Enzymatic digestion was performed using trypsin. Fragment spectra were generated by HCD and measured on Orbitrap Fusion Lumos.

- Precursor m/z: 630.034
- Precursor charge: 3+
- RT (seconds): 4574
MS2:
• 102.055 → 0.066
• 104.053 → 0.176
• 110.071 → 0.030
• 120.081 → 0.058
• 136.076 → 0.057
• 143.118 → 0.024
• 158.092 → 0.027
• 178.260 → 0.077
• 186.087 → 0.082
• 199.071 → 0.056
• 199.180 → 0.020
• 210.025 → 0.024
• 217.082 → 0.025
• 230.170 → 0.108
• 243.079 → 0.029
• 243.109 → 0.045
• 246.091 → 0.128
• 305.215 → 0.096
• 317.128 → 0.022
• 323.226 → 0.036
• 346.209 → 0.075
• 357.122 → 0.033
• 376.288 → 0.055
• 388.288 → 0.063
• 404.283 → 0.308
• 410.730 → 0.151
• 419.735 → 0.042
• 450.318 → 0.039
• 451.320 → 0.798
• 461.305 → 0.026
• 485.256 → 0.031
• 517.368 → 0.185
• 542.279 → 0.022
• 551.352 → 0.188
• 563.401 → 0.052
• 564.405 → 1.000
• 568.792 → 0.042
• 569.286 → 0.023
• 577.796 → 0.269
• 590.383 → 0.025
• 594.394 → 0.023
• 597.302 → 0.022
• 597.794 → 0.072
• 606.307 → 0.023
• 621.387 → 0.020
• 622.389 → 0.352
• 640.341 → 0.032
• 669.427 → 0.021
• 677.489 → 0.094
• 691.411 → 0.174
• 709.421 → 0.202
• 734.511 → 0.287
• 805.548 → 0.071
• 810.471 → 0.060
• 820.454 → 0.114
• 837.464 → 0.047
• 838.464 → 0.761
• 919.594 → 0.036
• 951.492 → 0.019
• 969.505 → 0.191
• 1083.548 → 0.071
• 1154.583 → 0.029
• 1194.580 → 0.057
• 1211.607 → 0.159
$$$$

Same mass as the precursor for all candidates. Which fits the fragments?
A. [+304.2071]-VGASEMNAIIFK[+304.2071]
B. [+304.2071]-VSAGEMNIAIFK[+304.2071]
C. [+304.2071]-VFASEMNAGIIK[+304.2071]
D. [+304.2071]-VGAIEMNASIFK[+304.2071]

[+304.2071]-VFASEMNAGIIK[+304.2071], option C. Ion types: b and y; matched: 3 for A, 2 for B, 15 for C and 3 for D.

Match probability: 99%
Peak assignments: 451.32 y1, 564.41 y2, 677.49 y3, 734.51 y4, 805.55 y5, 919.59 y6, 404.28 b1, 551.35 b2, 622.39 b3, 709.42 b4, 838.46 b5, 969.51 b6, 1083.55 b7, 1154.58 b8, 1211.61 b9, 691.41 b4-H2O, 820.45 b5-H2O, 951.49 b6-H2O, 1194.58 b9-NH3, 376.29 a1, 594.39 a3, 810.47 a5, 158.09 int NA-CO, 186.09 int NA, 199.07 int SE-H2O, 217.08 int SE, 243.11 int NAG, 246.09 int MN, 317.13 int MNA, 102.06 immonium E, 104.05 immonium M, 120.08 immonium F, 305.22 tag ion